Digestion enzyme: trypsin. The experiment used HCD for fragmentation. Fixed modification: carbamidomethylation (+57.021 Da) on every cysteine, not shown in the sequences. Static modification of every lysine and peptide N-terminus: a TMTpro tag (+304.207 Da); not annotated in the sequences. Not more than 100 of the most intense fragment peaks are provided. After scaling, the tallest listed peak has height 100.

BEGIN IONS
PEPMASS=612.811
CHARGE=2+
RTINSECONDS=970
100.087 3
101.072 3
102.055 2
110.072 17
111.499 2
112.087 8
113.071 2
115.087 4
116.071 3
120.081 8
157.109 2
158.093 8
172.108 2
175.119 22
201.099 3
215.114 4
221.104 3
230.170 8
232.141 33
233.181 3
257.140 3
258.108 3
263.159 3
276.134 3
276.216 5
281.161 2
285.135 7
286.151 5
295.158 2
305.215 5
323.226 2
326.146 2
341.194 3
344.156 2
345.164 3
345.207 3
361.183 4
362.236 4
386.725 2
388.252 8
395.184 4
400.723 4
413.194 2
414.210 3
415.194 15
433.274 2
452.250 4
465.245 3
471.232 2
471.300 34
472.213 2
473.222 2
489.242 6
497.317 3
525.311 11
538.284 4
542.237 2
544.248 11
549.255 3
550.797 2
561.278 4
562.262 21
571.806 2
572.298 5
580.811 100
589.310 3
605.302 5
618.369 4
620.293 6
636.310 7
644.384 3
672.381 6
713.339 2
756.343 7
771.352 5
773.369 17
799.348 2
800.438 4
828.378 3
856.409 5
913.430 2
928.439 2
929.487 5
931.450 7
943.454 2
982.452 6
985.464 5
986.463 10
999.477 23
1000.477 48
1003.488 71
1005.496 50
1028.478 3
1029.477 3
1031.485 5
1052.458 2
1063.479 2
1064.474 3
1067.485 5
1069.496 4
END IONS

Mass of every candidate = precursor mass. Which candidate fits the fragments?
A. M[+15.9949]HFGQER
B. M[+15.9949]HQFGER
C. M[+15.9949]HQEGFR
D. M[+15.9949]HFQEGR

Answer: D, M[+15.9949]HFQEGR.

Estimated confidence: 99%
Ion assignments:
101.072  imm. Q
102.055  imm. E
110.072  imm. H
112.087  imm. R-NH3
120.081  imm. F
157.109  y1-H2O
158.093  y1-NH3
175.119  y1
215.114  y2-NH3
232.141  y2
305.215  whole tag
344.156  y3-NH3
361.183  y3
452.250  b1
471.232  y4-H2O
472.213  y4-NH3
489.242  y4
525.311  b2-CH4SO
580.811  parent-CH4SO^2+
589.310  b2
636.310  y5
672.381  b3-CH4SO
756.343  y6-NH3
773.369  y6
800.438  b4-CH4SO
929.487  b5-CH4SO